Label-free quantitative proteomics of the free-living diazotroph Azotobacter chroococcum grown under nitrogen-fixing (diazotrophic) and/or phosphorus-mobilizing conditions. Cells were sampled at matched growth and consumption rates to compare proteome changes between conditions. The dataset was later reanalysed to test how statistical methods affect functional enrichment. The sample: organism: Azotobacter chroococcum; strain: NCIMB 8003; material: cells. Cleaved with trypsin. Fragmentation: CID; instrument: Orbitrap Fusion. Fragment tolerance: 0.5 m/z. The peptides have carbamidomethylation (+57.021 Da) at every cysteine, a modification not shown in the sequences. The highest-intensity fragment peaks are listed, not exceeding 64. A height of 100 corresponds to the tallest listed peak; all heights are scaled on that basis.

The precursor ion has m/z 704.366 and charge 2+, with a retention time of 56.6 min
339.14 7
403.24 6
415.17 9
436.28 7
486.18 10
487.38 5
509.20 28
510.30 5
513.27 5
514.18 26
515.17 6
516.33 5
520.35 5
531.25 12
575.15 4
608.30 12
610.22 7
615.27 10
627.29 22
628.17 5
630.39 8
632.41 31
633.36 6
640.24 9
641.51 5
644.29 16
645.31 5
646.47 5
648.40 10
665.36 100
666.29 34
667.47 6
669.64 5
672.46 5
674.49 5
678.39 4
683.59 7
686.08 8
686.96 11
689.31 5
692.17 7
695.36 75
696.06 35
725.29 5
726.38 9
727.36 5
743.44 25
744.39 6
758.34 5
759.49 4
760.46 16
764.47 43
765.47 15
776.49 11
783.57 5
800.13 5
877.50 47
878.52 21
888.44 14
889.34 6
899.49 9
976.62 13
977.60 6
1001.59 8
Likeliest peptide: QGDMVLVGVNYGR
Assignment confidence: confident, 99%
Not ruled out: nothing close
Calculated monoisotopic mass: 1406.6976 Da; Explained intensity: 65%; Cleavages seen: 6 of 12; Residues the ladder does not order: Q1-M4, N10-R13
Fragment matches:
665.36 → y6
695.36 → p-H2O²⁺
877.50 → y8
764.47 → y7
666.29 → y6 M+1
509.20 → y4
514.18 → b5-NH3
743.44 → b7
627.29 → b6-NH3
878.52 → y8 M+1
644.29 → b6
765.47 → y7 M+1
976.62 → y9
531.25 → b5
608.30 → y5
648.40 → y6-NH3
899.49 → b9
415.17 → b4-NH3
726.38 → b7-NH3
744.39 → b7 M+1
515.17 → b5-NH3 M+1
977.60 → y9 M+1
510.30 → y4 M+1
628.17 → b6-NH3 M+1
645.31 → b6 M+1
727.36 → b7-NH3 M+1
725.29 → b7-H2O
513.27 → b5-H2O